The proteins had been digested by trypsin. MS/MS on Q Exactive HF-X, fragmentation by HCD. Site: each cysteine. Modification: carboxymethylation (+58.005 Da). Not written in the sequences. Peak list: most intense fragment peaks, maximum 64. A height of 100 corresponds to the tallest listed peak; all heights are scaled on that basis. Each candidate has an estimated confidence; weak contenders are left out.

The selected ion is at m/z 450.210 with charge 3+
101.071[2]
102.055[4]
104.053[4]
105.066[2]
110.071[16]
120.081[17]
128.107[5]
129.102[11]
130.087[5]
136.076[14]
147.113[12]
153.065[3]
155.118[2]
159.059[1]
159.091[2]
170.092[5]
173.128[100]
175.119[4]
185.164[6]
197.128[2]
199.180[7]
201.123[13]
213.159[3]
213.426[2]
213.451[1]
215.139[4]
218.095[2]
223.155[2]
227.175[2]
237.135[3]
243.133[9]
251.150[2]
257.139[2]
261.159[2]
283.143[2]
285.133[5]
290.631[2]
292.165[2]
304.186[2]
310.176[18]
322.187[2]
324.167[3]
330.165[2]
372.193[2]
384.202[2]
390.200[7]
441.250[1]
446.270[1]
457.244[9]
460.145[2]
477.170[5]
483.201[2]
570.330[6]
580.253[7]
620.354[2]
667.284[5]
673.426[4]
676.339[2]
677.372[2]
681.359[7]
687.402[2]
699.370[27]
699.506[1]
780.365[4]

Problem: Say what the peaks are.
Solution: {"Imm-M": 104.053, "Imm-H": 110.071, "Imm-F": 120.081, "y1": 175.119, "a2": 218.095, "b5²⁺": 285.133, "y4²⁺": 290.631, "y2": 322.187, "y3": 483.201, "y4": 580.253, "y5": 667.284, "y6": 780.365}

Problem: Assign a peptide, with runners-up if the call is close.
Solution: NMSVHLSPCFR (confidence 99%)